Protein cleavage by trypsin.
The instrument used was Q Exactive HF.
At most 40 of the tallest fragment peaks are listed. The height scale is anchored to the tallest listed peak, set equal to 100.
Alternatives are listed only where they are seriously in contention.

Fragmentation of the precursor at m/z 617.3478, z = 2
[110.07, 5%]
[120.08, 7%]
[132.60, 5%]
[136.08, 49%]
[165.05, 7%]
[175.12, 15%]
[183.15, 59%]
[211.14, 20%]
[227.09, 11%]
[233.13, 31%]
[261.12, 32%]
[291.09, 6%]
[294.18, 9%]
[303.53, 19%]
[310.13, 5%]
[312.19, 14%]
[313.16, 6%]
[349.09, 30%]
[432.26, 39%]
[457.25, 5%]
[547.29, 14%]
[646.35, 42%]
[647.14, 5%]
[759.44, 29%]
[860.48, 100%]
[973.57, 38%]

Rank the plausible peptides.
YPITIVDSLGR
Conf.: 99%
Runners-up: none

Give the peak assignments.
860.48 is y8+, 183.15 is internal PI-CO, 136.08 is imm(Y), 646.35 is y6+, 432.26 is y4+, 973.57 is y9+, 261.12 is b2+, 233.13 is a2+, 759.44 is y7+, 211.14 is internal PI, 175.12 is y1+, 312.19 is internal PIT, 547.29 is y5+, 294.18 is internal PIT-H2O, 457.25 is b4-H2O+

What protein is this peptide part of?
Iron (III) ABC transporter, ATP-binding protein (PF1774, Q8U043), residues 64 to 74; number of other genes with the same peptide: 1.

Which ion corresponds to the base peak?
Ion y8+ is the peak at m/z 860.48: the last 8 residues (TIVDSLGR), charge 1+.

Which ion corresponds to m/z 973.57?
m/z 973.57, ion y9+, the last 9 residues (ITIVDSLGR), charge 1+.

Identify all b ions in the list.
b2.